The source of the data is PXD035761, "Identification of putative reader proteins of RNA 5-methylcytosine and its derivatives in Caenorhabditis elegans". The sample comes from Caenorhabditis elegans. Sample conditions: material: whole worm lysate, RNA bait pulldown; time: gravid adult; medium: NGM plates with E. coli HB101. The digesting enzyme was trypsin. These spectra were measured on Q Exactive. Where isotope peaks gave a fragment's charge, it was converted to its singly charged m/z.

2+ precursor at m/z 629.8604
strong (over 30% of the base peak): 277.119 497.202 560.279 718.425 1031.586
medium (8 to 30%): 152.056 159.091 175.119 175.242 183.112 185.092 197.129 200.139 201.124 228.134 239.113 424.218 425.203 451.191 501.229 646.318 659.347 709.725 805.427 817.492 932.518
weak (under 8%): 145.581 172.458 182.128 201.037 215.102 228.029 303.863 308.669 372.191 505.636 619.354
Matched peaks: [(175.12, "y_1+"), (718.43, "y_6+"), (817.49, "y_7+"), (932.52, "y_8+"), (1031.59, "y_9+"), (228.13, "b_2+"), (424.22, "b_4-H2O+"), (425.20, "b_4-NH3+"), (200.14, "a_2+"), (185.09, "int. PS"), (197.13, "int. VP"), (215.10, "int. VD")]
Proposed peptide: QVVDVPSFIVR (99%)
Mods: none; Elemental formula: C58H95N15O16; Error: -1.5 ppm; Explained intensity: 48%; Cleavages seen: 5 of 10; From protein: Small ribosomal subunit protein uS4 (rps-9, Q20228); Location: 139-149; Taxon: Caenorhabditis elegans; Precursor neutral mass: 1257.706 Da; Stretches of unproven order: Q1-V2, P6-V10